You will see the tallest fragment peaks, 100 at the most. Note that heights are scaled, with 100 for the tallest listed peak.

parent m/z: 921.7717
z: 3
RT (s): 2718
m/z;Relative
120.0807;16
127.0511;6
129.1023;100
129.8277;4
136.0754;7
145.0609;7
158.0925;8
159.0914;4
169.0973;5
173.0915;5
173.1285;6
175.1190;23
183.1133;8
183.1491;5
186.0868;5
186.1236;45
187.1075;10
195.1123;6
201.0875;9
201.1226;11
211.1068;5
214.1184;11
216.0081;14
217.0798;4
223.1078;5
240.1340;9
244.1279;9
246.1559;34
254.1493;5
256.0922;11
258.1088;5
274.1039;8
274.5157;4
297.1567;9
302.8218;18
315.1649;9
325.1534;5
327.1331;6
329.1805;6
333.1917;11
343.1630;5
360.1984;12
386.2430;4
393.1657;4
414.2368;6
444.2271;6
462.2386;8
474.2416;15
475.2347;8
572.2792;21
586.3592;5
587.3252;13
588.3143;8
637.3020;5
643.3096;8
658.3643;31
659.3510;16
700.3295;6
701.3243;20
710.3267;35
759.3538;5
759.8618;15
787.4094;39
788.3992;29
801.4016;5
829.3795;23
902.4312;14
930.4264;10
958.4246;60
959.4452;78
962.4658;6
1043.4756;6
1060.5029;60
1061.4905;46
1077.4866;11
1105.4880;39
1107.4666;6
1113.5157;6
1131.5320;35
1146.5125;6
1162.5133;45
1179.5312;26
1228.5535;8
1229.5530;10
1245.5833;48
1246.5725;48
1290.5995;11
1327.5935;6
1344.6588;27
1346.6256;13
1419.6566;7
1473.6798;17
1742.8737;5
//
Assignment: GSEAARAGEEFGKEVNATGDEAINNAR
Match probability: 0.99
Modifications: none
Calculated monoisotopic mass: 2762.2856 Da
Matched intensity: 65%
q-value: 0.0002
Measured neutral mass: 2762.293 Da
Order not shown by the fragments: G1-S2, A4-R6
Peak identities: imm(F) (120.0807), b2-H2O (127.0511), b2 (145.0609), y1-NH3 (158.0925), int. AT (173.0915), y1 (175.1190), int. NA (186.0868), int. GK (186.1236), int. EA (201.0875), int. VN (214.1184), int. SE (217.0798), y2 (246.1559), b3-H2O (256.0922), int. AGE (258.1088), b3 (274.1039), int. GKE-H2O (297.1567), int. GKE (315.1649), b4-H2O (327.1331), int. FGK (333.1917), int. EVN (343.1630), y3 (360.1984), int. GKEV (414.2368), y4 (474.2416), b6 (572.2792), y5 (587.3252), b13-NH3++ (637.3020), b7 (643.3096), y6 (658.3643), b8 (700.3295), b14-H2O++ (701.3243), b14++ (710.3267), b15++ (759.8618), y7 (787.4094), y15++ (801.4016), b9 (829.3795), y8 (902.4312), a10 (930.4264), b10 (958.4246), y9 (959.4452), y10-NH3 (1043.4756), y10 (1060.5029), b11 (1105.4880), y11-H2O (1113.5157), y11 (1131.5320), b12 (1162.5133), y12-NH3 (1228.5535), y12-NH3 iso1 (1229.5530), y12 (1245.5833), b13 (1290.5995), y13 (1344.6588), b14 (1419.6566), y14 (1473.6798)

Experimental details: Sample details: material: conidial surface peptides (trypsin shaving); medium: potato dextrose agar. Digestion: trypsin. The mass spectrometer was Q Exactive HF.